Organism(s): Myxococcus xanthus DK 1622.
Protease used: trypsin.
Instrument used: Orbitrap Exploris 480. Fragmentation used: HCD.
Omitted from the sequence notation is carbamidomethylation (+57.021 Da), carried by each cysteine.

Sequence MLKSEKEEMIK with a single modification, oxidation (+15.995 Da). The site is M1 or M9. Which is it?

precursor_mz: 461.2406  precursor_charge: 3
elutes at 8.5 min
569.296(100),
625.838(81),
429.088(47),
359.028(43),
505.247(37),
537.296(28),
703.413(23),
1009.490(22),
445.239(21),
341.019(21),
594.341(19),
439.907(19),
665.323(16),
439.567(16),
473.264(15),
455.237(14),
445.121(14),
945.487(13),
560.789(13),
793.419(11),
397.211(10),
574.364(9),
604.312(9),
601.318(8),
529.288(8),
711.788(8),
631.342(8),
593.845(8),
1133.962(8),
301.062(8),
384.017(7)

M9 accounts for y(8) 2+ at 505.247, y(9) 2+ at 569.296 and y(10) 2+ at 625.838, which M1 cannot do. M9 carries the modification: MLKSEKEEM[Oxidation]IK.

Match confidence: 99%
Fragment annotation: [(397.211, "y(6) 2+"), (439.907, "parent-CH4SO 3+"), (455.237, "parent-H2O 3+"), (505.247, "y(8) 2+"), (537.296, "y(9)-CH4SO 2+"), (569.296, "y(9) 2+"), (601.318, "y(5)-CH4SO"), (625.838, "y(10) 2+"), (665.323, "y(5)"), (793.419, "y(6)"), (945.487, "y(8)-CH4SO"), (1009.490, "y(8)")]